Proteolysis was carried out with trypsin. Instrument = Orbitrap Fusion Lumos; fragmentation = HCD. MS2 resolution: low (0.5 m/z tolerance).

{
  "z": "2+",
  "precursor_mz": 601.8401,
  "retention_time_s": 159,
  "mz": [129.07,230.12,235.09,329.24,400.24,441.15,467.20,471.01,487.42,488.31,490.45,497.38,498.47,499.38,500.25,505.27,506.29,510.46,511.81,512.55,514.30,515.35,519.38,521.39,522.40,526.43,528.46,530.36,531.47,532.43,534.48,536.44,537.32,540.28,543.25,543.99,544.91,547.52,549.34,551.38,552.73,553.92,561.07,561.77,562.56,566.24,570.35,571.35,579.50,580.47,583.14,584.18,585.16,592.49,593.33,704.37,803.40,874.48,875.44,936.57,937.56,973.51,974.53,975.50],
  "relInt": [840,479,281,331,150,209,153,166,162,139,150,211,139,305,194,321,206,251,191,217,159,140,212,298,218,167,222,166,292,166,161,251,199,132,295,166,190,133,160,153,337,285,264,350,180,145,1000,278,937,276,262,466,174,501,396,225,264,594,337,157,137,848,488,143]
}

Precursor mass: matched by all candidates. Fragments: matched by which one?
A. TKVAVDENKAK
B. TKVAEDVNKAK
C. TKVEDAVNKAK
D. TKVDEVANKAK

It's A: TKVAVDENKAK.

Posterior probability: 99%
Fragment ions:
704.37 → y(6)
803.40 → y(7)
874.48 → y(8)
973.51 → y(9)
487.42 → y(9)^2
551.38 → y(10)^2
230.12 → b(2)
329.24 → b(3)
400.24 → b(4)
499.38 → b(5)
129.07 → y(1)-18
592.49 → prec-18^2
875.44 → y(8)+i
974.53 → y(9)+i